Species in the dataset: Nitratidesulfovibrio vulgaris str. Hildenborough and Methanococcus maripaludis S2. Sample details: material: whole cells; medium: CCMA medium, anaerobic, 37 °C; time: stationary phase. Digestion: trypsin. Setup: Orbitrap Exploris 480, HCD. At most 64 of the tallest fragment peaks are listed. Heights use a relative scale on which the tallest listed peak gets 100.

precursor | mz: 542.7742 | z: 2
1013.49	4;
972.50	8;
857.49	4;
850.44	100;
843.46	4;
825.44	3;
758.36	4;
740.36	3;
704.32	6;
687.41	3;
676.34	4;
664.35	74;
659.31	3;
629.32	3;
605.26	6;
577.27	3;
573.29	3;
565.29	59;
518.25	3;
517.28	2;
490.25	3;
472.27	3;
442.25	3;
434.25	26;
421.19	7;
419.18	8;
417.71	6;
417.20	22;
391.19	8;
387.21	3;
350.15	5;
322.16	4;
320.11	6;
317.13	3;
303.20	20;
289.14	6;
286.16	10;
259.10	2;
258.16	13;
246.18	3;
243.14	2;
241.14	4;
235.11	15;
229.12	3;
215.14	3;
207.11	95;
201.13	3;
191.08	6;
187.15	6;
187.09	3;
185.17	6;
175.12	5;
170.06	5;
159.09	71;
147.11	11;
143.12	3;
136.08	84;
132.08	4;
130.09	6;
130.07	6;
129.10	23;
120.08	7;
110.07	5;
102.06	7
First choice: AYWVMMGVK, 99%
Mods: none
Chemical formula: C51H77N11O11S2
Calculated mass: 1083.5245 Da
Mass error: +8.6 ppm
Backbone bonds with an ion: 8 of 8
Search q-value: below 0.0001
Protein match: Aminodeoxyfutalosine synthase (mqnE, Q727U8)
Protein positions: 299-307
Protein's organism: Nitratidesulfovibrio vulgaris
Residues the ladder does not order: none
Assignments: 147.11 = y1; 246.18 = y2; 303.20 = y3; 434.25 = y4; 565.29 = y5; 664.35 = y6; 850.44 = y7; 1013.49 = y8; 235.11 = b2; 421.19 = b3; 129.10 = y1-H2O; 130.09 = y1-NH3; 417.20 = y7-NH3²⁺; 207.11 = a2; 258.16 = internal WV-CO; 286.16 = internal WV; 320.11 = internal MMG; 322.16 = internal YW-CO; 350.15 = internal YW; 419.18 = internal VMMG; 136.08 = Imm-Y; 159.09 = Imm-W